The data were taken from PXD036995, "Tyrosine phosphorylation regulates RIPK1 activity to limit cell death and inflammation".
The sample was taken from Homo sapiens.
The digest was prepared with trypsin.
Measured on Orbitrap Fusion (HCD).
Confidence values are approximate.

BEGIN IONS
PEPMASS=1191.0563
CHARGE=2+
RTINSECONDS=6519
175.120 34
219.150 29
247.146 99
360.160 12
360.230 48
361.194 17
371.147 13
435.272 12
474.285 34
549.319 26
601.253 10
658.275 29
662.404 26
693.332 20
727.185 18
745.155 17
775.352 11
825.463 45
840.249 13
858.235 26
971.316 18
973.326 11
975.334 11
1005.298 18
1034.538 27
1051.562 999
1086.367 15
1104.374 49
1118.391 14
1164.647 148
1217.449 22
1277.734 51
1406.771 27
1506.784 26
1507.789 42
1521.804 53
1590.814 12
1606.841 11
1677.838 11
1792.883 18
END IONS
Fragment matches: 175.120: y1 +R, 435.272: y3 +FI, 549.319: y4 +N, 662.404: y5 +L, 825.463: y6 +Y, 1051.562: y8 +PE, 1164.647: y9 +I, 1277.734: y10 +L, 1406.771: y11 +E, 1521.804: y12 +D, 247.146: b2 +VF, 360.230: b3 +I, 975.334: b8, 1034.538: y8-17, 1086.367: b9-18, 219.150: a2
Assignment: VFIM[Oxidation]DSC[Trioxidation]DELIPEYLNFIR (85%)
Formula: C106H161N23O35S2
Calculated monoisotopic mass: 2380.0967 Da
Mass error: +0.6 ppm
Backbone bonds with an ion: 12 of 18
Protein: Heat shock protein HSP 90-beta (HSP90AB1, P08238)
Organism: Homo sapiens
Observed mass: 2380.098 Da
Order taken from the database: V1-F2, M4-C7, P12-E13, F17-I18